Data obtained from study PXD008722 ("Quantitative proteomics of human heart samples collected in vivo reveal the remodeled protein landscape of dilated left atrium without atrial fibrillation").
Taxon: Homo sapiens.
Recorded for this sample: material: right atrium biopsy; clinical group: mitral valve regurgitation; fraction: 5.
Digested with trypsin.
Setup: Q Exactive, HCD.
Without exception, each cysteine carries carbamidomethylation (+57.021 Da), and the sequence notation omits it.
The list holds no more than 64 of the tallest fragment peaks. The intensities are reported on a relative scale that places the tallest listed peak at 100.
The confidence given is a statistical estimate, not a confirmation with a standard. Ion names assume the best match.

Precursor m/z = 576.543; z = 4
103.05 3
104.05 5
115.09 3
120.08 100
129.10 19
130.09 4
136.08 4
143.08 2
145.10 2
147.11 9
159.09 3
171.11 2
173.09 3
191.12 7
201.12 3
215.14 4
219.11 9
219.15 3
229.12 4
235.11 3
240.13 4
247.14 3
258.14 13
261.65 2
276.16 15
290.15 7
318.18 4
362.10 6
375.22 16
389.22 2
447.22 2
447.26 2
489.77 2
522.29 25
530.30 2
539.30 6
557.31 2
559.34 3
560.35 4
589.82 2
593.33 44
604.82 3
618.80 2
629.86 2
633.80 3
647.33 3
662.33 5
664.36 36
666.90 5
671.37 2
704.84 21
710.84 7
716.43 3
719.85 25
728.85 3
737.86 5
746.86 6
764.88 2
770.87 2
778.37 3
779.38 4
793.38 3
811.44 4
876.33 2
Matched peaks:
  147.11 y(1) +K
  276.16 y(2) +E
  375.22 y(3) +V
  522.29 y(4) +F
  261.65 y(4)^2
  593.33 y(5) +A
  664.36 y(6) +A
  173.09 b(2) +AT
  671.37 b(6)
  746.86 b(12)^2
  129.10 y(1)-H2O
  130.09 y(1)-NH3
  258.14 y(2)-H2O
  557.31 b(9)-H2O^2
  737.86 b(12)-H2O^2
  145.10 a(2)
  115.09 internal-AA-CO
  143.08 internal-AA
  171.11 internal-AV
  191.12 internal-FA-CO
  201.12 internal-VE-CO
  219.11 internal-FA
  219.15 internal-FV-CO
  229.12 internal-VE
  247.14 internal-FV
  290.15 internal-FAA
  318.18 internal-AFV
  362.10 internal-MDD
  389.22 internal-AAFV
  447.22 internal-AFVE
  104.05 immonium M
  120.08 immonium F
Leading candidate: ATKEQLK[+162.0528]AVMDDFAAFVEK
Match probability: 60%
Could also be: ATK[+162.0528]EQLKAVMDDFAAFVEK (prob. 20%)
The peaks do not settle the modification site.
Species: Homo sapiens